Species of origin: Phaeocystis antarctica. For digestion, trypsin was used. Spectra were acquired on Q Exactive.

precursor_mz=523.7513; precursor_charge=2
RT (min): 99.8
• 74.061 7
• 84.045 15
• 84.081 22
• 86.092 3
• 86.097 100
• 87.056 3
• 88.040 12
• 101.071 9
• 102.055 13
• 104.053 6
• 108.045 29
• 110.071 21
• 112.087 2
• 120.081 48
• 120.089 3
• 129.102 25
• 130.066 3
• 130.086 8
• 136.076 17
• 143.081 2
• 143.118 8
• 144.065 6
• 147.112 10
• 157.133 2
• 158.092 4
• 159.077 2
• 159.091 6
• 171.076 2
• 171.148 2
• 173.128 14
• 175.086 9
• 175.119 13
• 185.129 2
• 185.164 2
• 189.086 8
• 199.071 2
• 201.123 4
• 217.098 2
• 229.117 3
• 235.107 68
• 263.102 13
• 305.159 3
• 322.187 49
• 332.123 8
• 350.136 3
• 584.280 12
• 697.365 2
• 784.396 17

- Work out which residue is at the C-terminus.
  Arginine, i.e. R.

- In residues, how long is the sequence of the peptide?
  The peptide is 8 residues long.

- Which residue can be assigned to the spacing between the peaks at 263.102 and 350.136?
  Gap 87.034: serine (S), residue mass 87.032.

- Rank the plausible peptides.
  DFSIFDFR
Match confidence: 99%

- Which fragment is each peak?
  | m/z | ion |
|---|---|
| 86.097 | imm L/I |
| 88.040 | a1 |
| 112.087 | imm R-NH3 |
| 120.081 | imm F |
| 158.092 | y1-NH3 |
| 173.128 | SI-CO internal |
| 175.119 | y1 |
| 201.123 | SI internal |
| 235.107 | a2 |
| 263.102 | b2 |
| 305.159 | y2-NH3 |
| 322.187 | y2 |
| 332.123 | b3-H2O |
| 350.136 | b3 |
| 584.280 | y4 |
| 697.365 | y5 |
| 784.396 | y6 |